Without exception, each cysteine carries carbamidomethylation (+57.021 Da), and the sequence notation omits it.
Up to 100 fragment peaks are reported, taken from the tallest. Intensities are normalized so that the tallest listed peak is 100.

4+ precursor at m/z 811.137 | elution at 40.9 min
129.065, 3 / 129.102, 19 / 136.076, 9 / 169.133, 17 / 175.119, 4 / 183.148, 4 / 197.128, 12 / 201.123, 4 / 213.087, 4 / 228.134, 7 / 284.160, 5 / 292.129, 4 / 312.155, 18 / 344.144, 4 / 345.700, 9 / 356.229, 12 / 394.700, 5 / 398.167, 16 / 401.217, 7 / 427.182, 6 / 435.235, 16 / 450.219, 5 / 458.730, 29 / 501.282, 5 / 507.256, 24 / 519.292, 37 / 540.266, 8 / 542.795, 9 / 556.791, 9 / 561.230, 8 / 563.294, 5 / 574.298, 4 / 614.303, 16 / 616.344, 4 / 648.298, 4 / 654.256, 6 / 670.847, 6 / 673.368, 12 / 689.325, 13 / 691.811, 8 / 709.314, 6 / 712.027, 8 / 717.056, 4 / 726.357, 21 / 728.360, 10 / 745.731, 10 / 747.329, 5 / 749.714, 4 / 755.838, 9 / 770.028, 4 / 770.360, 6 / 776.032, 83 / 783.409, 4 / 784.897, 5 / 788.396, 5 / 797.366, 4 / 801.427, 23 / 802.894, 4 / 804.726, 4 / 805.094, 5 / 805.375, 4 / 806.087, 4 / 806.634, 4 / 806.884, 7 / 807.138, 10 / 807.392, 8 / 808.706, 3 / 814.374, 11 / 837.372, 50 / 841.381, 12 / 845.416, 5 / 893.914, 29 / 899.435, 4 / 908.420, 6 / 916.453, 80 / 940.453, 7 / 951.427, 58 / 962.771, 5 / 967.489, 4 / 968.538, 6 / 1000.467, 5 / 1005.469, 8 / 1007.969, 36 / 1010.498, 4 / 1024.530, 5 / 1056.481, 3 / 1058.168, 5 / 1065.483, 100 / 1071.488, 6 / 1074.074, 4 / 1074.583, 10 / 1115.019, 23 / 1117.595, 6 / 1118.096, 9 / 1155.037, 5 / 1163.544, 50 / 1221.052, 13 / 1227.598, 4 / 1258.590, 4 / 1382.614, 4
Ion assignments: 129.065 = b2+ | 136.076 = Y immonium | 169.133 = internal-PV-CO | 175.119 = y1+ | 197.128 = internal-PV | 213.087 = internal-DP | 228.134 = b3+ | 292.129 = internal-YQ | 312.155 = internal-DPV | 344.144 = internal-DLD | 356.229 = b4+ | 398.167 = internal-PGQD | 401.217 = b8++ | 427.182 = internal-DPVD | 435.235 = y3+ | 450.219 = b9-NH3++ | 458.730 = b9++ | 501.282 = b5-H2O+ | 507.256 = b10++ | 519.292 = b5+ | 540.266 = internal-PVDLD | 556.791 = b11++ | 563.294 = y4+ | 614.303 = b12++ | 616.344 = b6+ | 648.298 = y10++ | 670.847 = b13++ | 673.368 = b7+ | 691.811 = y11++ | 726.357 = y5+ | 728.360 = b14++ | 747.329 = y12-NH3++ | 755.838 = y12++ | 776.032 = y19+++ | 783.409 = b8-H2O+ | 784.897 = b15++ | 801.427 = b8+ | 806.634 = precursor-H2O++++ | 806.884 = precursor-NH3++++ | 807.138 = precursor-NH3++++ 13C | 807.392 = precursor-NH3++++ 13C2 | 814.374 = y20+++ | 837.372 = y13++ | 841.381 = y6+ | 893.914 = y14++ | 908.420 = y23+++ | 916.453 = b9+ | 940.453 = y7+ | 951.427 = y15++ | 962.771 = y24+++ | 1005.469 = y25+++ | 1007.969 = y16++ | 1056.481 = y17-H2O++ | 1065.483 = y17++ | 1071.488 = y8+ | 1115.019 = y18++ | 1155.037 = y19-NH3++ | 1163.544 = y19++ | 1221.052 = y20++ | 1227.598 = b12+ | 1258.590 = b23++ | 1382.614 = y11+
Rank 1: AGVKYPGQDPVDLDIYQSSHMVDYQPYR
Reliability: secure, 99%
Intensity explained: 81%
Bonds covered: 24 of 27
Measured neutral mass: 3240.519 Da
Residues the ladder does not order: A1-G2, S19-H20, P26-Y27

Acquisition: Experimental condition: run type: standard. The fragments were produced by HCD. Origin: chemical peptide synthesis.